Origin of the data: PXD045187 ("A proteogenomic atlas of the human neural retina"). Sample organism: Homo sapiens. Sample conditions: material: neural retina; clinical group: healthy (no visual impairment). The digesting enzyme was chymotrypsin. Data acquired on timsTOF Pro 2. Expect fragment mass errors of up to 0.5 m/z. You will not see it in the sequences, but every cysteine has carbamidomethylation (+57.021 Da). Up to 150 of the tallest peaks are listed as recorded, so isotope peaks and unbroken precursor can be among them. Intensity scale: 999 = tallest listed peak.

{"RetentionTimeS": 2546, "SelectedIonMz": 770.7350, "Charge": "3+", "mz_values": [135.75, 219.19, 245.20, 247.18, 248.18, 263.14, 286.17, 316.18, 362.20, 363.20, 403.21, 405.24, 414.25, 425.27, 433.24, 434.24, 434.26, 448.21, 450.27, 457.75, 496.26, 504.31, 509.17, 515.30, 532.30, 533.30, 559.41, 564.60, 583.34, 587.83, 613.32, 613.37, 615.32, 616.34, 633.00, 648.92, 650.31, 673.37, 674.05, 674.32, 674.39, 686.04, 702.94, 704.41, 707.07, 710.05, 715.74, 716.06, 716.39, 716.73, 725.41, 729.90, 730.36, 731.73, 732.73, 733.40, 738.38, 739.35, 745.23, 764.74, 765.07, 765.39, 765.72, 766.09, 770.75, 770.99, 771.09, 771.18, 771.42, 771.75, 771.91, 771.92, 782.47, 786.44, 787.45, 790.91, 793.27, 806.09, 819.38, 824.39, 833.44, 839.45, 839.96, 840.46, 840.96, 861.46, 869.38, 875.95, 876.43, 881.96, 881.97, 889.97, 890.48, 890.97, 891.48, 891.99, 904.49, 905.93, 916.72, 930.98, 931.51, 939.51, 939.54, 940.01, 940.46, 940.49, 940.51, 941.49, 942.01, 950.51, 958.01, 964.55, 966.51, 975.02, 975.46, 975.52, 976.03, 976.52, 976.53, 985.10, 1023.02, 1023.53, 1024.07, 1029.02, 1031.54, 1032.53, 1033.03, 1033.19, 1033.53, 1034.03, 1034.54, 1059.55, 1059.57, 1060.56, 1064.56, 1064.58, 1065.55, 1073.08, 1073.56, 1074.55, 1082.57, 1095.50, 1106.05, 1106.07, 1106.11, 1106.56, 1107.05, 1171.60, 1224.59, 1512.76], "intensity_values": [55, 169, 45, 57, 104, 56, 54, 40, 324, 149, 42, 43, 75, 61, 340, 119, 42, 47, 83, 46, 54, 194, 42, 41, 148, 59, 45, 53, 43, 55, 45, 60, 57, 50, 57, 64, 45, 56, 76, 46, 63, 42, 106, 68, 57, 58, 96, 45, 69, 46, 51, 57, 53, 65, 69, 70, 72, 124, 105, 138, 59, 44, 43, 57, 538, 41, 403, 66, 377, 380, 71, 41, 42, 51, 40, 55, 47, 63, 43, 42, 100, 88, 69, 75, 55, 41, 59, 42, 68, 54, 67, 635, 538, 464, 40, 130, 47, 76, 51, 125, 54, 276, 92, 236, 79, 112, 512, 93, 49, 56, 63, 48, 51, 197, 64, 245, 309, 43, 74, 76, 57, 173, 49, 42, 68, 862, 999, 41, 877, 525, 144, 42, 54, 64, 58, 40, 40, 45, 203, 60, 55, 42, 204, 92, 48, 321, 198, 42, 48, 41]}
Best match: VFDAVTDIIIKENLKDCGLF, 99%
Calculated monoisotopic mass: 2309.1977 Da
Share of listed intensity explained: 28%
Bond coverage: 12 of 19
Observed mass: 2309.183 Da
Peaks accounted for: a2 = 219.19 | b2 = 247.18 | b3 = 362.20 | b4 = 433.24 | b4 isotope = 434.24 | y4 = 496.26 | a5 = 504.31 | b5 = 532.30 | b5 isotope = 533.30 | b19^3 = 715.74 | y6 = 739.35 | precursor-H2O^3 = 764.74 | a8 = 833.44 | y14^2 = 839.45 | b8 = 861.46 | y15^2 = 889.97 | y16-NH3^2 or y16-H2O^2 = 930.98 | y16^2 = 939.51 | y8 = 966.51 | y17^2 = 975.52 | y18-H2O^2 = 1023.53 | y18^2 = 1033.03 | b19^2 = 1073.56 | y9 = 1095.50 | y19^2 = 1106.56